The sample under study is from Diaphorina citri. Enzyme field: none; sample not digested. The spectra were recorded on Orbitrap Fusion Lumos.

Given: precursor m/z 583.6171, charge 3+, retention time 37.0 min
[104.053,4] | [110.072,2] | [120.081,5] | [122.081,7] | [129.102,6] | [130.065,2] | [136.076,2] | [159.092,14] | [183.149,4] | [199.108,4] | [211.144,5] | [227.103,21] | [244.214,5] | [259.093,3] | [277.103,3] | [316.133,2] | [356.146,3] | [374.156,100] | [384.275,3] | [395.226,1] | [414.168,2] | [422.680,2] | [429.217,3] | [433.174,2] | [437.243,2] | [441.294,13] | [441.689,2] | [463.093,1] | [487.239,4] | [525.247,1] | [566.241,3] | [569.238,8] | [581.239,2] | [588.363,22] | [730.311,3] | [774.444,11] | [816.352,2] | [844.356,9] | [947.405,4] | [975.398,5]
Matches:
- ADREGSNNMWFGPRL-[-0.9840]	probable, 90%
Molecular formula: C75H113N25O22S; Calculated monoisotopic mass: 1747.8213 Da; Mass error: +4.7 ppm; Explained intensity: 33%; Backbone bonds with an ion: 6 of 14; Precursor neutral mass: 1747.829 Da; Order not shown by the fragments: A1-N7, P13-L15
Ion assignments: [(384.275, "y3"), (441.294, "y4"), (588.363, "y5"), (774.444, "y6"), (730.311, "b7"), (844.356, "b8"), (422.680, "b8^2"), (975.398, "b9"), (581.239, "b10^2"), (414.168, "b8-NH3^2"), (947.405, "a9"), (104.053, "imm(M)"), (120.081, "imm(F)"), (159.092, "imm(W)")]